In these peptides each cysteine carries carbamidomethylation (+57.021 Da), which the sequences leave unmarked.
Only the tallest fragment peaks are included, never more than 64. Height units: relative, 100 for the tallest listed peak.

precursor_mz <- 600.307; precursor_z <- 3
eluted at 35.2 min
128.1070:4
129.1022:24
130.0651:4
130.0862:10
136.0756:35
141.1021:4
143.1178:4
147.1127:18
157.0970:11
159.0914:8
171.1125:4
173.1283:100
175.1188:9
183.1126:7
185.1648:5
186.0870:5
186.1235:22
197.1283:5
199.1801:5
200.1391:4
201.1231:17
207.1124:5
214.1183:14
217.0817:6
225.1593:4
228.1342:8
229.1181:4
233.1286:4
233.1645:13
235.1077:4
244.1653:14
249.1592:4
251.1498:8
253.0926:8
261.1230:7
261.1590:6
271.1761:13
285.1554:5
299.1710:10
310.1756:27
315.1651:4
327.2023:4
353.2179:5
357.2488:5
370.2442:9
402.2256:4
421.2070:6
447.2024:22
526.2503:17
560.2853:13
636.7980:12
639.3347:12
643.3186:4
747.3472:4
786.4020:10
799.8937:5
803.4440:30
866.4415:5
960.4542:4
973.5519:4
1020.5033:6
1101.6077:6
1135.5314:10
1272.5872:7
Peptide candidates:
1. SLNVLHDSFFLSEYK	very high
Molecular formula: C84H123N19O25; Theoretical neutral mass: 1797.8938 Da; Matched intensity: 64%; Backbone bonds with an ion: 11 of 14
Peaks accounted for: 147.11 is y1; 310.18 is y2; 526.25 is y4; 639.33 is y5; 786.40 is y6; 1020.50 is y8; 1135.53 is y9; 1272.59 is y10; 636.80 is y10^2+; 799.89 is y13^2+; 201.12 is b2; 315.17 is b3; 866.44 is b8; 129.10 is y1-H2O; 130.09 is y1-NH3; 421.21 is y3-H2O; 183.11 is b2-H2O; 173.13 is a2; 186.12 is int. NV-CO; 200.14 is int. LN-CO; 207.11 is int. SF-CO; 214.12 is int. NV; 217.08 is int. SE; 228.13 is int. LN; 233.16 is int. FL-CO; 235.11 is int. SF; 251.15 is int. LH; 253.09 is int. HD; 261.16 is int. FL; 327.20 is int. LNV; 136.08 is imm. Y

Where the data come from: The digest was prepared with trypsin. These are HCD spectra acquired on Q Exactive.